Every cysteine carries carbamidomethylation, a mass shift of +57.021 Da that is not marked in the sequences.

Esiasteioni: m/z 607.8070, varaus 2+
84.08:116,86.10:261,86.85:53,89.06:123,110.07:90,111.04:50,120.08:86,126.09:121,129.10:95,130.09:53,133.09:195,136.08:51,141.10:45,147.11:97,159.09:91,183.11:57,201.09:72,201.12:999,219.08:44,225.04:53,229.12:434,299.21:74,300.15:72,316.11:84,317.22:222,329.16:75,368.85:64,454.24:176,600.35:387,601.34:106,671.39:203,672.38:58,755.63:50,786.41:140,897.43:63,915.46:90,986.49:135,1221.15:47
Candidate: DLAEDAPWK[Acetyl]K (very strong)
PTMs: acetylation on K9 | Theoretical neutral mass: 1213.5979 Da | Error: +1.3 ppm | Explained intensity: 74% | Precursor neutral mass: 1213.599 Da | Order taken from the database: D1-L2, P7-W8
Peak identities: 147.11 y1 | 317.22 y2 | 600.35 y4 | 671.39 y5 | 786.41 y6 | 915.46 y7 | 986.49 y8 | 229.12 b2 | 300.15 b3 | 129.10 y1-H2O | 130.09 y1-NH3 | 299.21 y2-H2O | 201.12 a2 | 316.11 int AED | 454.24 int PWK[Acetyl] | 84.08 imm. K-NH3 | 86.10 imm. L/I | 126.09 imm. K(ac)-NH3 | 159.09 imm. W

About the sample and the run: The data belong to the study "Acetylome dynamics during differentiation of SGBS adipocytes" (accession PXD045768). The biological material was derived from Homo sapiens. The sample: strain: SGBS; material: differentiating adipocytes (cells); treatment: adipogenic differentiation; extract: acetyl-lysine immunoaffinity enriched peptides. Proteins were proteolysed with trypsin. The peptides were measured on Q Exactive HF.